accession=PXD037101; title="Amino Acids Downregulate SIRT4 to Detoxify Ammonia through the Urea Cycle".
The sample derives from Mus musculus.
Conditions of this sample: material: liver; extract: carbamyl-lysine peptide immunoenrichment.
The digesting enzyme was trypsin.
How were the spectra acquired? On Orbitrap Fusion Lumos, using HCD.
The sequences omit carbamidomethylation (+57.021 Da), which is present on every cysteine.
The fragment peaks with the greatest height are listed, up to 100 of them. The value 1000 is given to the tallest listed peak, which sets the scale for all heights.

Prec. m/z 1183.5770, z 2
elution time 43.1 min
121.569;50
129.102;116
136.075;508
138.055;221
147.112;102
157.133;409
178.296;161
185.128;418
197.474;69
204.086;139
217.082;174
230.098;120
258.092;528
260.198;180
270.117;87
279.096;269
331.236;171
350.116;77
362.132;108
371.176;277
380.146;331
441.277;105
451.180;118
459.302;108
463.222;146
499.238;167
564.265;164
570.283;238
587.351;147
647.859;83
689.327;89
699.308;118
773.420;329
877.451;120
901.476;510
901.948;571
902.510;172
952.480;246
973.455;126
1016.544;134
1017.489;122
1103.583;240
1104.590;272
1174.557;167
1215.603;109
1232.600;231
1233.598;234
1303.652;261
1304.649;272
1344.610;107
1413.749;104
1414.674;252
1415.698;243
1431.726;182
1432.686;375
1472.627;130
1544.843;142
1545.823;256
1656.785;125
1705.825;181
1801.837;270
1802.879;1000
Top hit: no peptide assigned